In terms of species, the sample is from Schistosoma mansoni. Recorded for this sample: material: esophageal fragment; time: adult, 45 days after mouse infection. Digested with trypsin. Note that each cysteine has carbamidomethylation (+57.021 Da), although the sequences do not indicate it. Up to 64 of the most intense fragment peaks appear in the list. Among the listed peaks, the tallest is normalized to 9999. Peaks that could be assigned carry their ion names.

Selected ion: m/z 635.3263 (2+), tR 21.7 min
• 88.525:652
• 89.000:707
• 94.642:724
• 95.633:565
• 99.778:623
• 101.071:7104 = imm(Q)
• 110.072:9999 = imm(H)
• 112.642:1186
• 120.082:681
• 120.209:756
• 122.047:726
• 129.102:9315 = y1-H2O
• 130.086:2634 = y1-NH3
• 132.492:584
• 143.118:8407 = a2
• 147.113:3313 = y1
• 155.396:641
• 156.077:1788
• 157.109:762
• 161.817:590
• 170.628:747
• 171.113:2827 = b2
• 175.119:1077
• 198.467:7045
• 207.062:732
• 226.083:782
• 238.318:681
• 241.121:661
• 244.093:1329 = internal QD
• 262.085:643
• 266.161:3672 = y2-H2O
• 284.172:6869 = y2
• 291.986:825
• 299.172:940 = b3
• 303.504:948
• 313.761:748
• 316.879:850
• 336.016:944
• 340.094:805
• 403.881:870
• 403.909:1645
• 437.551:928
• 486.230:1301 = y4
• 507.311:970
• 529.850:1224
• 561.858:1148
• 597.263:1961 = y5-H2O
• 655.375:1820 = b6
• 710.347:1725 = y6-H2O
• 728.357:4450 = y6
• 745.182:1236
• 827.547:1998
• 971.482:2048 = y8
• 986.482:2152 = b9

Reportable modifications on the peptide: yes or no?
Nope.

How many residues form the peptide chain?
11 residues long.

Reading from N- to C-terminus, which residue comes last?
K = lysine.

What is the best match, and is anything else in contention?
GLQDKIESDHK
Certainty: 99%

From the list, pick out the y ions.
y1, y2, y4, y6 and y8.

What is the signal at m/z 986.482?
m/z 986.482 = b9; the first 9 residues (GLQDKIESD), charge 1+.

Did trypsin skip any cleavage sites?
1, located after K5.